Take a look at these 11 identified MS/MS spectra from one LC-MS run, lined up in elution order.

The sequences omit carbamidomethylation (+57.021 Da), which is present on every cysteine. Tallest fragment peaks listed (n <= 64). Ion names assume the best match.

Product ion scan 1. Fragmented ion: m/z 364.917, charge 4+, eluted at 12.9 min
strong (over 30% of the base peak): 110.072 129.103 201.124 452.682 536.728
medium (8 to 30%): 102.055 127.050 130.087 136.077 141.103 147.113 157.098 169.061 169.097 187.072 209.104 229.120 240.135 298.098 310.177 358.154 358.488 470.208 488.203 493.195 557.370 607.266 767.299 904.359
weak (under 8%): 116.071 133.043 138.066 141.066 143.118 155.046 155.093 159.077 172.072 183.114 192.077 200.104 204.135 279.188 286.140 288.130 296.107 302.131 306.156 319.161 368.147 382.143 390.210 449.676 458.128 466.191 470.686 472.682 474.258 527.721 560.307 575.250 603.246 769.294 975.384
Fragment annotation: 147.113 -> y1, 310.177 -> y2, 470.208 -> y3, 607.266 -> y4, 767.299 -> y5, 904.359 -> y6, 452.682 -> y6^2+, 488.203 -> y7^2+, 536.728 -> y8^2+, 358.154 -> y8^3+, 229.120 -> b2, 286.140 -> b3, 129.103 -> y1-18, 130.087 -> y1-17, 201.124 -> a2, 141.103 -> int PA-28, 157.098 -> int GV, 159.077 -> int EG-28, 169.061 -> int EG-18, 169.097 -> int PA, 187.072 -> int EG, 209.104 -> int AH, 298.098 -> int HC, 306.156 -> int PAH, 458.128 -> int CHC, 466.191 -> int PAHC, 603.246 -> int PAHCH, 102.055 -> immonium E, 110.072 -> immonium H, 133.043 -> immonium C(cam), 136.077 -> immonium Y, 358.488 -> y8^3+ M+1
Ranked matches: {"VEGVPAHCHCYK": 0.99}

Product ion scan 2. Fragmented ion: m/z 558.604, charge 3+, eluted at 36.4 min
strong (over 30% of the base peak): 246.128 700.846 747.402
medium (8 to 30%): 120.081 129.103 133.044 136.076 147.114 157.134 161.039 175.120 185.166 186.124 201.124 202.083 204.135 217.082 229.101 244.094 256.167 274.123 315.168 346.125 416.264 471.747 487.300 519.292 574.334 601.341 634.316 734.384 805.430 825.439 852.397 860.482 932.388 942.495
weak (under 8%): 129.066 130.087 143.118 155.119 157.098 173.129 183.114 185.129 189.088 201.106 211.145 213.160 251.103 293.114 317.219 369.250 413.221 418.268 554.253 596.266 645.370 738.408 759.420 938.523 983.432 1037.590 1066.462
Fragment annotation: 147.114 -> y1, 204.135 -> y2, 317.219 -> y3, 418.268 -> y4, 734.384 -> y7, 805.430 -> y8, 942.495 -> y9, 471.747 -> y9^2+, 700.846 -> y13^2+, 274.123 -> b2, 129.103 -> y1-18, 130.087 -> y1-17, 186.124 -> y2-18, 201.124 -> y4-17^2+, 554.253 -> b10-18^2+, 133.044 -> a1, 246.128 -> a2, 346.125 -> int SEE
Ranked matches: {"CISEEIHANAMTIGK": 0.99}

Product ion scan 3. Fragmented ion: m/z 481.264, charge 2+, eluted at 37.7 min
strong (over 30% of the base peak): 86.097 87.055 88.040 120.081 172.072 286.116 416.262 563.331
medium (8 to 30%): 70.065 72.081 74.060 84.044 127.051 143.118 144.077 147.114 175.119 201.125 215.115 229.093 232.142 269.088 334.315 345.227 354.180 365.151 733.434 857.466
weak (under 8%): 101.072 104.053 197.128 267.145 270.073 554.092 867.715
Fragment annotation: 175.119 -> y1, 232.142 -> y2, 345.227 -> y3, 416.262 -> y4, 563.331 -> y5, 733.434 -> y7, 172.072 -> b2, 229.093 -> b3, 286.116 -> b4, 215.115 -> y2-17, 269.088 -> b4-17, 87.055 -> a1, 144.077 -> a2, 86.097 -> immonium L/I, 120.081 -> immonium F
Ranked matches: {"NGGGIFAIGR": 0.99}

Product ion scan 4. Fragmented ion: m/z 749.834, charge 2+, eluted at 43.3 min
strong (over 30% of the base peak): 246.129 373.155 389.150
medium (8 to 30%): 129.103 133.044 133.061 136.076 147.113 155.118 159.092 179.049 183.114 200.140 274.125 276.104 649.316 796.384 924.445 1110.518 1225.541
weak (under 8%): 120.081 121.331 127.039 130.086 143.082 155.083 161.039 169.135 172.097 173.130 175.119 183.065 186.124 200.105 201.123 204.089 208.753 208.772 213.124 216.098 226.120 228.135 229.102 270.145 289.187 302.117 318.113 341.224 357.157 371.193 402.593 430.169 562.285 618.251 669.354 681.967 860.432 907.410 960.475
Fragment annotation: 147.113 -> y1, 289.187 -> y3, 562.285 -> y6, 649.316 -> y7, 796.384 -> y8, 924.445 -> y9, 1110.518 -> y10, 1225.541 -> y11, 274.125 -> b2, 389.150 -> b3, 129.103 -> y1-18, 130.086 -> y1-17, 200.140 -> y2-18, 201.123 -> y2-17, 907.410 -> y9-17, 133.044 -> a1, 246.129 -> a2, 143.082 -> int AA, 302.117 -> int DW, 120.081 -> immonium F, 159.092 -> immonium W
Ranked matches: {"CIDWQFSGSEAAK": 0.99}

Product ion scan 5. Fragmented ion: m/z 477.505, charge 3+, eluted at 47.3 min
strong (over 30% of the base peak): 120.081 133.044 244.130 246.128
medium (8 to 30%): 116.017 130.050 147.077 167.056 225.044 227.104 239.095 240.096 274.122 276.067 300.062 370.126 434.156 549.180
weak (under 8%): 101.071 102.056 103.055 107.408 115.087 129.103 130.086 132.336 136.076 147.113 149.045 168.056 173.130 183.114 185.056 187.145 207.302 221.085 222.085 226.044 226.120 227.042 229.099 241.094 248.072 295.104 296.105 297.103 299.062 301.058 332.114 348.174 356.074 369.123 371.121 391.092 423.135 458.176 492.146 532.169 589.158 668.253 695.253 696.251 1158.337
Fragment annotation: 147.077 -> y1, 244.130 -> y2, 274.122 -> b2, 434.156 -> b3, 549.180 -> b4, 696.251 -> b5, 130.050 -> y1-17, 226.120 -> y2-18, 227.104 -> y2-17, 133.044 -> a1, 246.128 -> a2, 668.253 -> a5, 248.072 -> int CD-28, 276.067 -> int CD, 391.092 -> int CDD, 423.135 -> int CDF, 101.071 -> immonium Q, 120.081 -> immonium F
Ranked matches: {"CLCDFCDDTPQ": 0.99}

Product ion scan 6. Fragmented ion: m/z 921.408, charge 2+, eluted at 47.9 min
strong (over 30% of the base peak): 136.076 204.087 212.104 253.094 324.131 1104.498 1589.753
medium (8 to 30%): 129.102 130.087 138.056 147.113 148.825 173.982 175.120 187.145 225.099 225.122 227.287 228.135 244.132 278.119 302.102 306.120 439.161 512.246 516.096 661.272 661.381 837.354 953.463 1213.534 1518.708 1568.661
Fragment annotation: 147.113 -> y1, 1213.534 -> y9, 1518.708 -> y12, 1589.753 -> y13, 253.094 -> b2, 324.131 -> b3, 129.102 -> y1-18, 130.087 -> y1-17, 306.120 -> b3-18, 225.099 -> a2, 136.076 -> immonium Y
Ranked matches: {"DHASFAFNSYYQTYK": 0.90}

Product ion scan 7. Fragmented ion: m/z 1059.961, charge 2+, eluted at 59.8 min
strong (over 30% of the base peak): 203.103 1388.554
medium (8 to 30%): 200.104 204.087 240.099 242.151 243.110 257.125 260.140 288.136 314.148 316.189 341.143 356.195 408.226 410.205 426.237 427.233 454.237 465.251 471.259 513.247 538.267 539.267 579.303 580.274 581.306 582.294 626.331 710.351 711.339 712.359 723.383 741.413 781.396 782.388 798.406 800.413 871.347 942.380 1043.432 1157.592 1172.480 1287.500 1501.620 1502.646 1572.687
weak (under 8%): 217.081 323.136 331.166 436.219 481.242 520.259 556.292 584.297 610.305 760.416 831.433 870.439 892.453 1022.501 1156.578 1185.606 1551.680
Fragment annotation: 408.226 -> y4, 465.251 -> y5, 580.274 -> y6, 871.347 -> y8, 942.380 -> y9, 1043.432 -> y10, 1172.480 -> y11, 1287.500 -> y12, 1388.554 -> y13, 1501.620 -> y14, 1572.687 -> y15, 288.136 -> b2, 260.140 -> a2
Ranked matches: {"TWTSAALTDETACMDGFGGK": 0.99}

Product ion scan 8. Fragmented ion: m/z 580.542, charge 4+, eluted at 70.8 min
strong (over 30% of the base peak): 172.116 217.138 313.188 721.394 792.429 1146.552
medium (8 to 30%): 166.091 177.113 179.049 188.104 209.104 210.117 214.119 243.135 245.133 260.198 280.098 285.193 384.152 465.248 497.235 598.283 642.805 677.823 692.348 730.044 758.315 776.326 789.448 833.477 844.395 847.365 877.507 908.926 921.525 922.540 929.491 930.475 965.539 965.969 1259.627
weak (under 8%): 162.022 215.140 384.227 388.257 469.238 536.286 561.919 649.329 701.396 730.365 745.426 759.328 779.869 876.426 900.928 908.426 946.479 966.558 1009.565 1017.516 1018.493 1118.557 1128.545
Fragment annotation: 260.198 -> y2, 388.257 -> y3, 721.394 -> y6, 792.429 -> y7, 929.491 -> y8, 465.248 -> y8^2+, 536.286 -> y10^2+, 649.329 -> y17^3+, 692.348 -> y18^3+, 730.044 -> y19^3+, 245.133 -> b2, 217.138 -> a2
Ranked matches: {"MLEAIEREFEAAHAGFEQLK": 0.90}

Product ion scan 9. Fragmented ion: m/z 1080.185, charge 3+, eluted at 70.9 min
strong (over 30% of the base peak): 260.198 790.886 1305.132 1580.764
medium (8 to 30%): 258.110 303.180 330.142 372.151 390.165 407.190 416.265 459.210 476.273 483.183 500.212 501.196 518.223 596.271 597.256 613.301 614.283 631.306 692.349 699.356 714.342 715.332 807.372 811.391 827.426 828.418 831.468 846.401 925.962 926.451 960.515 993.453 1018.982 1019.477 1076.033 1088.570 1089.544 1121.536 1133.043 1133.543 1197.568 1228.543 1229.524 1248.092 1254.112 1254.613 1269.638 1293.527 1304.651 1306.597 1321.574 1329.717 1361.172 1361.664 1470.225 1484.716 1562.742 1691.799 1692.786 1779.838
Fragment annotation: 260.198 -> y2, 476.273 -> y4, 692.349 -> y6, 807.372 -> y7, 993.453 -> y8, 1121.536 -> y9, 1580.764 -> y14, 790.886 -> y14^2+, 1779.838 -> y16, 925.962 -> y17^2+, 1018.982 -> y19^2+, 1133.043 -> y21^2+, 1197.568 -> y22^2+, 1254.112 -> y23^2+, 1361.172 -> y25^2+, 390.165 -> b4, 518.223 -> b5, 631.306 -> b6, 1562.742 -> y14-18, 1691.799 -> y15-17, 846.401 -> y15-17^2+, 372.151 -> b4-18, 500.212 -> b5-18, 501.196 -> b5-17, 613.301 -> b6-18, 614.283 -> b6-17, 714.342 -> b7-18, 715.332 -> b7-17, 827.426 -> b8-18, 828.418 -> b8-17, 258.110 -> int ADA, 330.142 -> int NSQ, 459.210 -> int TLED, 1019.477 -> y19^2+ M+1, 1133.543 -> y21^2+ M+1, 1254.613 -> y23^2+ M+1, 1361.664 -> y25^2+ M+1
Ranked matches: {"TSNSQLTLEDIADAAQPSGAFKWDSETDLK": 0.99}

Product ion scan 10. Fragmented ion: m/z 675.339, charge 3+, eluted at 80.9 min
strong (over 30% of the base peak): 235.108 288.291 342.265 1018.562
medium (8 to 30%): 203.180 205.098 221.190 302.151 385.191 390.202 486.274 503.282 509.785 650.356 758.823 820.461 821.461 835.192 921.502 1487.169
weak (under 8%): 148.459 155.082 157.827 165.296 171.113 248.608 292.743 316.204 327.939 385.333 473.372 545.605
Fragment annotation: 390.202 -> y4, 503.282 -> y5, 650.356 -> y6, 820.461 -> y8, 921.502 -> y9, 1018.562 -> y10, 509.785 -> y10^2+, 235.108 -> a2, 302.151 -> int PGF, 486.274 -> int PGFLA, 821.461 -> y8 M+1
Ranked matches: {"DFEEPGFLAPTGLFLGGEK": 0.90}

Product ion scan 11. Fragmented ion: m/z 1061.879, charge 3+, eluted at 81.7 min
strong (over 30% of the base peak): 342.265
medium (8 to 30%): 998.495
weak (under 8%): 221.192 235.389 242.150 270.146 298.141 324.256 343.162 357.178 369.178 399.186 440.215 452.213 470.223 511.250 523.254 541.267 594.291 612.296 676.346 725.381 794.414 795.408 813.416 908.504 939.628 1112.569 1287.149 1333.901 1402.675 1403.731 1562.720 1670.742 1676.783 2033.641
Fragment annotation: 676.346 -> y6, 813.416 -> y7, 998.495 -> y9, 1402.675 -> y13, 1562.720 -> y14, 1676.783 -> y15, 270.146 -> b3, 399.186 -> b4, 470.223 -> b5, 541.267 -> b6, 612.296 -> b7, 725.381 -> b8, 795.408 -> y7-18, 452.213 -> b5-18, 523.254 -> b6-18, 594.291 -> b7-18, 794.414 -> b9-18, 242.150 -> a3, 298.141 -> int PAE, 343.162 -> int DLN, 357.178 -> int AGLD, 369.178 -> int PAEA, 440.215 -> int PAEAA, 511.250 -> int PAEAAA
Ranked matches: {"TPAEAAAISILAGLDLNCGSFLGQHTEEAVK": 0.90}

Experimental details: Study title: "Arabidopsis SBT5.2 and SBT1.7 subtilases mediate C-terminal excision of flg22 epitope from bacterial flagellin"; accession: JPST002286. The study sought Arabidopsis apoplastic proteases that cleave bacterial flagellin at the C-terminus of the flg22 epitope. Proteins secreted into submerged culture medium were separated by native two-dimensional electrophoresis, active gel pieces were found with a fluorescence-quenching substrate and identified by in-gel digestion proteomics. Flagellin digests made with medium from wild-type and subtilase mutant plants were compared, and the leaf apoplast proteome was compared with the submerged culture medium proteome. Experimental condition: organism: Arabidopsis thaliana; strain: Columbia; material: submerged culture medium; genotype: wild type; medium: B5 liquid medium with 1% sucrose; extract: Lys-C/trypsin digest. Digestion protease: trypsin. Spectra were recorded on Q Exactive using HCD fragmentation.